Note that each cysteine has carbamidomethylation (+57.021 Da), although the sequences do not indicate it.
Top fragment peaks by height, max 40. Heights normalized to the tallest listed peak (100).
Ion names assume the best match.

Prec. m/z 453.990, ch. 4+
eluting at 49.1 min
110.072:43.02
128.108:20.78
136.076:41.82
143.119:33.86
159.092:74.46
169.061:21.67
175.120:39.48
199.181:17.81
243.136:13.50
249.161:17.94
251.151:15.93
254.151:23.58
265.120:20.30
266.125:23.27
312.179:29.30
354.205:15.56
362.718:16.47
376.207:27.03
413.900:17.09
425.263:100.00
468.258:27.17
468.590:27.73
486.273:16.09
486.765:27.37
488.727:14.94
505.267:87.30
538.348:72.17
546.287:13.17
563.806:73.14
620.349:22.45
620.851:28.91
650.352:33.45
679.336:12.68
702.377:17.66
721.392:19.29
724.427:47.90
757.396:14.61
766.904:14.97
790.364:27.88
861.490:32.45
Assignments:
y1: 175.120
y2: 312.179
y3: 425.263
y4: 538.348
y5: 724.427
y5 2+: 362.718
y6: 861.490
y8 2+: 563.806
y8 3+: 376.207
y9 2+: 620.349
y9 3+: 413.900
y10 3+: 468.258
b2: 169.061
y5-NH3 2+: 354.205
y7-NH3 2+: 486.765
y11-H2O 2+: 757.396
b3-NH3: 265.120
a3: 254.151
int LE: 243.136
int LH: 251.151
int HQ: 266.125
immonium H: 110.072
immonium Y: 136.076
immonium W: 159.092
y10 3+ 13C: 468.590
y9 2+ 13C: 620.851
Peptide call: [Gln->pyro-Glu]-QGLEYLHQHWILHR
Conf.: firm
Runners-up: n/a
Formula: C85H121N25O20 | Bond coverage: 10 of 13 | Residues the ladder does not order: Q1-G2, L3-E4, H7-Q8

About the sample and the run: Origin (species): Homo sapiens. Fragmentation was carried out by HCD.